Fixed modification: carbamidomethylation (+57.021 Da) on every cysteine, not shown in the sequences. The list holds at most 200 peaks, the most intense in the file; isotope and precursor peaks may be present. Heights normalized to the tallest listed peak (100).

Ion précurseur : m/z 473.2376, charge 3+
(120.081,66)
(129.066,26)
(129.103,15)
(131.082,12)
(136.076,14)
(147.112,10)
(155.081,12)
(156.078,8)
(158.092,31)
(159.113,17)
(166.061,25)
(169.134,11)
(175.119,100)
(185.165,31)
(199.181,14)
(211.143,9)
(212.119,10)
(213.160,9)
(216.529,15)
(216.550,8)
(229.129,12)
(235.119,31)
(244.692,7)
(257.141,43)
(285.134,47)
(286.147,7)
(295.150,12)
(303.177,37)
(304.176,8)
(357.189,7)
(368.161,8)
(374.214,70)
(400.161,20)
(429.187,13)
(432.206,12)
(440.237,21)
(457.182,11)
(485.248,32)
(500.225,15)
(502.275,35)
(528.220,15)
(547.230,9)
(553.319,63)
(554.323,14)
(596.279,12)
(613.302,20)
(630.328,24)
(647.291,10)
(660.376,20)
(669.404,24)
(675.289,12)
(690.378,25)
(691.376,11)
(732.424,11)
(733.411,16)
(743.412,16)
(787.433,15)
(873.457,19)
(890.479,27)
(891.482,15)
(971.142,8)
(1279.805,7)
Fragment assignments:
m/z 175.119: y(1)+
m/z 303.177: y(3)+
m/z 374.214: y(4)+
m/z 502.275: y(5)+
m/z 630.328: y(6)+
m/z 743.412: y(7)+
m/z 890.479: y(8)+
m/z 129.066: b(2)+
m/z 528.220: b(5)+
m/z 675.289: b(6)+
m/z 158.092: y(1)-NH3+
m/z 229.129: y(2)-NH3+
m/z 286.147: y(3)-NH3+
m/z 357.189: y(4)-NH3+
m/z 485.248: y(5)-NH3+
m/z 613.302: y(6)-NH3+
m/z 873.457: y(8)-NH3+
m/z 500.225: a(5)+
m/z 647.291: a(6)+
m/z 257.141: internal FH-CO
m/z 285.134: internal FH
m/z 400.161: internal DFH
m/z 432.206: internal FHF
m/z 457.182: internal GDFH
m/z 547.230: internal DFHF
m/z 120.081: immonium F
m/z 891.482: y(8)+ iso1
Putative peptide: AGDFHFLQQAGAR
ID confidence: 99%
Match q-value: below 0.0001
Neutral mass: 1416.691 Da
Order not fixed by the main ion series: A1-G2, D3-H5, G11-A12

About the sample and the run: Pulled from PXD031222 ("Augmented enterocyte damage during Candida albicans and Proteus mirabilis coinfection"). Organisms in this study: Candida albicans and Proteus mirabilis HI4320. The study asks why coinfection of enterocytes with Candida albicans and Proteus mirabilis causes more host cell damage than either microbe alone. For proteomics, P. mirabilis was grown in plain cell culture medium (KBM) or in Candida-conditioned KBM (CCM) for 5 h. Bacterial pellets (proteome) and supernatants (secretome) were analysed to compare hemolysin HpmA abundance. The sample: strain: HI4320; medium: KBM cell culture medium; treatment: none (unconditioned medium); time: 5 h. Digestion enzyme: trypsin. The data come from Q Exactive HF.